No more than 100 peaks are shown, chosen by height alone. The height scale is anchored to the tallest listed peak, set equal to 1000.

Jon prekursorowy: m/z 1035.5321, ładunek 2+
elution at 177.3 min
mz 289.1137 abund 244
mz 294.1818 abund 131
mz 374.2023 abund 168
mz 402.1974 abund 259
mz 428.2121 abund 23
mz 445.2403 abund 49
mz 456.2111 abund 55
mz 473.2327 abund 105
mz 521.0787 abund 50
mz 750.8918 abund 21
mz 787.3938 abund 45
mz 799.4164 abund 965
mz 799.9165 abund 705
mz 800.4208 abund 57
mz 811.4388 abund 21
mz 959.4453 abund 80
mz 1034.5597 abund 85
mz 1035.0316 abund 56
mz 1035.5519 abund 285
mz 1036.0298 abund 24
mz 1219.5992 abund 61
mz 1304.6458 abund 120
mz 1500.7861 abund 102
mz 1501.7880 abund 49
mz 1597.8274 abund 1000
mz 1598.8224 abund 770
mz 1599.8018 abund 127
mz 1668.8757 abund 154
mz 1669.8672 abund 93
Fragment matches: 1597.8274 = y14; 799.4164 = y14^2+; 1598.8224 = y14 M+1; 799.9165 = y14^2+ M+1; 402.1974 = b4; 289.1137 = b3; 374.2023 = a4; 1668.8757 = y15; 294.1818 = y2; 473.2327 = b5; 1500.7861 = y13; 1669.8672 = y15 M+1; 959.4453 = y8; 1219.5992 = y10; 800.4208 = y14^2+ M+2; 456.2111 = b5-NH3; 445.2403 = a5; 1501.7880 = y13 M+1; 787.3938 = y6; 750.8918 = y13^2+
Leading candidate: SSNIAPPALFIGDSKYDFK (0.90)
Molecular formula: C96H144N22O29
Explained intensity: 87%
Backbone bonds with an ion: 8 of 18
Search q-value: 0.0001
From protein: phosphoglycolate phosphatase (PP_1789, Q88LY7)
Taxon: Pseudomonas putida
Observed mass: 2069.050 Da

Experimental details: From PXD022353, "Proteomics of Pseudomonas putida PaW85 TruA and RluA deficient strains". The specimen is from Pseudomonas putida KT2440. Recorded for this sample: strain: PaW85 (KT2440 isogenic); material: whole cells; genotype: truA deletion; medium: M9 glucose + casamino acids; time: mid-log phase. Proteolytic enzyme: trypsin. Data were collected on LTQ Orbitrap XL.